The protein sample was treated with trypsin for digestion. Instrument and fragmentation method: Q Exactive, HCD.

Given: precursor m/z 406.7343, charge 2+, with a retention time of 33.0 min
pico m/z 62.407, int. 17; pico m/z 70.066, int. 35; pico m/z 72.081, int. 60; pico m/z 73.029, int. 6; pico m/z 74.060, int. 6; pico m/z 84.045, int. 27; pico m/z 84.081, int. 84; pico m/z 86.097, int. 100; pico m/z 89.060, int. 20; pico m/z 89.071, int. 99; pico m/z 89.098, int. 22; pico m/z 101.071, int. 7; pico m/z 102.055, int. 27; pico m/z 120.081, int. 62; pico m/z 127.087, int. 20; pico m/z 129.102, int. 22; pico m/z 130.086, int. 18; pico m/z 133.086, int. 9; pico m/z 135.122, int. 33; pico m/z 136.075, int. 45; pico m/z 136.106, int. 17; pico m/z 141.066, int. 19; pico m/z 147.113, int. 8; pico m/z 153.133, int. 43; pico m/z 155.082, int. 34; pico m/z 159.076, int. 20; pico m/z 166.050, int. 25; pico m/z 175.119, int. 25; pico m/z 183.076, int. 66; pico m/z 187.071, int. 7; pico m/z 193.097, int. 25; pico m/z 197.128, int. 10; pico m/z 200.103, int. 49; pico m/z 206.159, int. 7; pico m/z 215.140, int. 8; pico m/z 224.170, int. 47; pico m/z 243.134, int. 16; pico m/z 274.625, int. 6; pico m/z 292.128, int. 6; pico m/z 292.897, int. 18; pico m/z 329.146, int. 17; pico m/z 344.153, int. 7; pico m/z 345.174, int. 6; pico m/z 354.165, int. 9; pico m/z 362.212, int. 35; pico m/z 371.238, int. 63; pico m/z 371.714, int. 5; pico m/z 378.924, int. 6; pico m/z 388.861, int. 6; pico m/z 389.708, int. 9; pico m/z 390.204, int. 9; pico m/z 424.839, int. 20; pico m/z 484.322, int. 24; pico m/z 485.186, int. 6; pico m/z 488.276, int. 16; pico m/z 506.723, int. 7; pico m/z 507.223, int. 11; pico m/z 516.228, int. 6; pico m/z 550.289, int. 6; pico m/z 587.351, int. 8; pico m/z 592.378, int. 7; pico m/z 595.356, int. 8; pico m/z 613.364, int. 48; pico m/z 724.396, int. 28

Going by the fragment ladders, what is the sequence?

The precursor has m/z 406.7343 and charge 2+, which gives a neutral mass of 811.454 Da.

Beginning at water plus a proton (19.018), read the y ions from the C-terminus:
y1 153.133: +134.115 = K(+6.02)
y2 224.170: +71.037 = A
y3 371.238: +147.068 = F
y4 484.322: +113.084 = L/I
y5 613.364: +129.042 = E
How far from the last y ion to MH+? 199.10 = perhaps A + Q (order unknown)

b series, read from the N-terminus, starting from a proton (1.007):
b2 200.103: +199.096 = perhaps A + Q (order unknown)
b3 329.146: +129.043 = E

Partial sequence: [199.096 Da]ELFAK[Label:13C(6)]. L is written for L/I.

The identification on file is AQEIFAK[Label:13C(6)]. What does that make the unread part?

- AQ: calculated 199.096, observed 199.096
Whole peptide: calculated 811.454 Da, measured 811.454.

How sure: near certain, 99%
What each peak is: 84.045 imm(E-H2O), 86.097 imm(L/I), 101.071 imm(Q), 102.055 imm(E), 120.081 imm(F), 135.122 y1-H2O, 136.106 y1-NH3, 153.133 y1, 183.076 b2-NH3, 200.103 b2, 206.159 y2-H2O, 224.170 y2, 329.146 b3, 362.212 y6-H2O^2+, 371.238 y3, 390.204 int(EIF), 484.322 y4, 595.356 y5-H2O, 613.364 y5, 724.396 y6-NH3